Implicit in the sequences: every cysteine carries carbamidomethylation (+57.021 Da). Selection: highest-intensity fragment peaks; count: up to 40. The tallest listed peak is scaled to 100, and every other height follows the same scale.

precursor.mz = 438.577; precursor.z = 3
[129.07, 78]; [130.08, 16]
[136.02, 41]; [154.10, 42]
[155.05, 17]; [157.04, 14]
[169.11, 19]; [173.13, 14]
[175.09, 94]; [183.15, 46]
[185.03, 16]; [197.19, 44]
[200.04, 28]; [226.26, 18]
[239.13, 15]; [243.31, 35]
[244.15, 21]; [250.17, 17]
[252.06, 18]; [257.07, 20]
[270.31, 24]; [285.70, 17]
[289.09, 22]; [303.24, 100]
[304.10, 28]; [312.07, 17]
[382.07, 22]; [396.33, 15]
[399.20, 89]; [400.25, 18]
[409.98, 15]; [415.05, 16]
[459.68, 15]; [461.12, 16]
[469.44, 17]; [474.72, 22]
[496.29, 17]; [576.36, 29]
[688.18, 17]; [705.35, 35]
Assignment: KAGAAPIESADKR
Confidence: very strong
Alternatives: n/a
Elemental formula: C55H96N18O19 | Theoretical neutral mass: 1312.7099 Da | Matched intensity: 46% | Backbone bonds with an ion: 7 of 12 | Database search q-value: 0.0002 | Observed mass: 1312.709 Da | Order not shown by the fragments: K1-G3, S9-D11
Ions assigned:
129.07,b3++
157.04,y1-H2O
175.09,y1
200.04,b2 or b5++
239.13,b3-H2O
257.07,b3
303.24,y2
399.20,b5
409.98,y7++
496.29,b6
576.36,y5
705.35,y6

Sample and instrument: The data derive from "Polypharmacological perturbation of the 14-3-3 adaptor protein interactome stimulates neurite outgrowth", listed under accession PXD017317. The sample comes from Rattus norvegicus. The sample: material: cortical neuron lysate; time: 7 days in vitro; extract: GST-14-3-3 epsilon pull-down. Enzymatic digestion was performed using trypsin. For these measurements the instrument was Orbitrap Fusion. MS2 resolution: low (0.5 m/z tolerance).